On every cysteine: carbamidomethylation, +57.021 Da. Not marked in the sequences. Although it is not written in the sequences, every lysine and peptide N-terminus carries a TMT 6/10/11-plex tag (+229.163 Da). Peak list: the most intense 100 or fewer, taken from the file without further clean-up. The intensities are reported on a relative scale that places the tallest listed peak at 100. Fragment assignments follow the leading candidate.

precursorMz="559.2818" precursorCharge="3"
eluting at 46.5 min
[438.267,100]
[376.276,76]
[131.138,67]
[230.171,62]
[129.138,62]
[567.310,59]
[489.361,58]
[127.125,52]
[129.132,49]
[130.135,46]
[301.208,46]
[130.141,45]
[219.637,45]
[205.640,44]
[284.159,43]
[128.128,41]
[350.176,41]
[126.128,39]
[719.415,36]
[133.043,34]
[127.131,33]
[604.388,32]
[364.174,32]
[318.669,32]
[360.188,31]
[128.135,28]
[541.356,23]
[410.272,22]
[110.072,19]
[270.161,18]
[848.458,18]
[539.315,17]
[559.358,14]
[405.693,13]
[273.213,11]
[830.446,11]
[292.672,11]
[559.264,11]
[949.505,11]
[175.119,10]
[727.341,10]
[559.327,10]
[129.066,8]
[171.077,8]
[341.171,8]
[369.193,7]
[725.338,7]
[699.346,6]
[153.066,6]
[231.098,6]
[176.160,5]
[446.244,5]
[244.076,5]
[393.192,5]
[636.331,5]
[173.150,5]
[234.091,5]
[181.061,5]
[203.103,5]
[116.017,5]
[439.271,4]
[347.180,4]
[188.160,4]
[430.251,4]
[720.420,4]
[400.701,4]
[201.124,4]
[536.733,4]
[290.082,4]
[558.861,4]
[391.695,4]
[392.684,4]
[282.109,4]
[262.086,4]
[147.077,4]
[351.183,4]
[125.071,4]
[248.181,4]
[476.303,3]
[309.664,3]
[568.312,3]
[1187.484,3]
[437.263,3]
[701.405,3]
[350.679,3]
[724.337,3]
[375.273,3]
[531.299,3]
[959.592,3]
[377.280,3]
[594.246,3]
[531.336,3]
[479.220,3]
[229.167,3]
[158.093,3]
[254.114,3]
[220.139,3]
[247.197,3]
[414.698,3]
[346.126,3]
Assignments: 438.267 (b2), 376.276 (y1), 131.138 (tag reporter), 230.171 (tag ion), 129.138 (tag reporter), 567.310 (b3), 489.361 (y2), 127.125 (tag reporter), 129.132 (tag reporter), 130.135 (tag reporter), 301.208 (b1), 130.141 (tag reporter), 219.637 (b2 2+), 284.159 (b3 2+), 128.128 (tag reporter), 126.128 (tag reporter), 719.415 (y4), 133.043 (imm(C(cam))), 127.131 (tag reporter), 604.388 (y3), 364.174 (b4 2+), 128.135 (tag reporter), 410.272 (a2), 110.072 (imm(H)), 848.458 (y5), 539.315 (a3), 405.693 (b5-H2O 2+), 273.213 (a1), 830.446 (y5-H2O), 949.505 (y6), 727.341 (b4), 699.346 (a4), 231.098 (internal TE), 244.076 (internal CT-H2O), 234.091 (internal CT-CO), 203.103 (internal TE-CO), 439.271 (b2 isotope), 720.420 (y4 isotope), 536.733 (b7 2+), 290.082 (internal EC), 262.086 (internal CT), 568.312 (b3 isotope), 1187.484 (b8), 701.405 (y4-H2O), 377.280 (y1 isotope), 594.246 (b8 2+), 479.220 (b6 2+), 220.139 (b2 2+ isotope), 414.698 (b5 2+), 346.126 (internal TED)
Possible sequences:
1. AHECTEDDLK - 0.99
Elemental formula: C64[13C]8H116N16[15N]2O25S
Monoisotopic mass: 1674.8289 Da
Intensity explained: 76%
Protein's organism: Saccharomyces cerevisiae
Specificity: one end was not made by the enzyme
Residues the ladder does not order: none

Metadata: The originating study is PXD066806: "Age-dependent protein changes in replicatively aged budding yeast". The material is from Saccharomyces cerevisiae. The study asks which nuclear proteins change in abundance in the earliest stages of replicative aging in budding yeast. Nuclei from young daughter cells (about 0-2 generations) and moderately aged mother cells (about 6-7 generations) from mini-chemostat aging devices were compared by TMT proteomics, with 5 biological replicates per group multiplexed together. The sample: strain: BY4743 (diploid); material: isolated nuclei. The proteins were cleaved with trypsin. For these measurements the instrument was Q Exactive.